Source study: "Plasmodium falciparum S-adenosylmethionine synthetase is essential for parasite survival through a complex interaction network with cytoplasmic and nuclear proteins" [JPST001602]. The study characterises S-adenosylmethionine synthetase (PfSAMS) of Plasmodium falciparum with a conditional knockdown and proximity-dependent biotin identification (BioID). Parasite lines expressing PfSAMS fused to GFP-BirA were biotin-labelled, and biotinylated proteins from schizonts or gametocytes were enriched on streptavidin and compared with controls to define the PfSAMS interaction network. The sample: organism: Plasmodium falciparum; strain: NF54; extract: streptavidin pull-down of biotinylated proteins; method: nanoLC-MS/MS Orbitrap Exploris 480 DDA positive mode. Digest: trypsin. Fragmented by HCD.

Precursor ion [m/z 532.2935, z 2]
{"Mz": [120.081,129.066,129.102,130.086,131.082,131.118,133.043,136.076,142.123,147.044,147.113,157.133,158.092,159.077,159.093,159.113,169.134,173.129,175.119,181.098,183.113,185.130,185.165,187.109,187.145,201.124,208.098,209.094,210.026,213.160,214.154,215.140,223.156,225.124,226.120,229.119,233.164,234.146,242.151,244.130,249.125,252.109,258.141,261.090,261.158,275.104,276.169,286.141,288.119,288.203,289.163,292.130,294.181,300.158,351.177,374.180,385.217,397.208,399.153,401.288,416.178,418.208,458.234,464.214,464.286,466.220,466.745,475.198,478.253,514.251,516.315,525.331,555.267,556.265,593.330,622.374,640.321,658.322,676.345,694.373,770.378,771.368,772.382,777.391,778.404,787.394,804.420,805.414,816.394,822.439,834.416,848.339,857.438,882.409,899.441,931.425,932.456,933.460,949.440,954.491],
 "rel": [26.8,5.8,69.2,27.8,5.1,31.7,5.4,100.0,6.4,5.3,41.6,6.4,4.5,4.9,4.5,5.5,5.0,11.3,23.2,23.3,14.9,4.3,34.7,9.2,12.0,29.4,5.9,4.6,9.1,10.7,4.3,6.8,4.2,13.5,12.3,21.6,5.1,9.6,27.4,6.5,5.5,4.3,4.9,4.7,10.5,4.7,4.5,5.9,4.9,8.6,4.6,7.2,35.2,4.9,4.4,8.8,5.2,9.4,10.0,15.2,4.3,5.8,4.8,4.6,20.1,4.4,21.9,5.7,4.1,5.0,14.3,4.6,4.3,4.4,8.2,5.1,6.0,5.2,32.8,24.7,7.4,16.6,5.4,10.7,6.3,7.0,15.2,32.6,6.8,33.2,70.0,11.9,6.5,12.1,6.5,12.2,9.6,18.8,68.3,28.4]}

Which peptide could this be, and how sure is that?
IQQTEGIFK
Est. probability: 99%
Other contenders: none close

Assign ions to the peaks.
{"y(1)+": 147.113, "y(2)+": 294.181, "y(4)+": 464.286, "y(5)+": 593.330, "y(6)+": 694.373, "y(7)+": 822.439, "b(2)+": 242.151, "y(1)-H2O+": 129.102, "y(1)-NH3+": 130.086, "y(2)-H2O+": 276.169, "y(7)-H2O+": 804.420, "y(7)-NH3+": 805.414, "y(8)-NH3+": 933.460, "y(8)-H2O++": 466.745, "b(2)-NH3+": 225.124, "a(2)+": 214.154, "internal-TEG": 288.119, "internal-EGI": 300.158, "internal-QTEG": 416.178, "F immonium": 120.081}
Likely co-fragmented peptide: LDGTC(+57.02)DIIR, 2+, precursor 531.77. Ions: y(1)+ 175.119, b(2)+ 229.119, b(3)+ 286.141, y(2)+ 288.203, y(3)+ 401.288, y(4)+ 516.315, y(5)+ 676.345, y(6)+ 777.391, y(7)+ 834.416, y(8)+ 949.440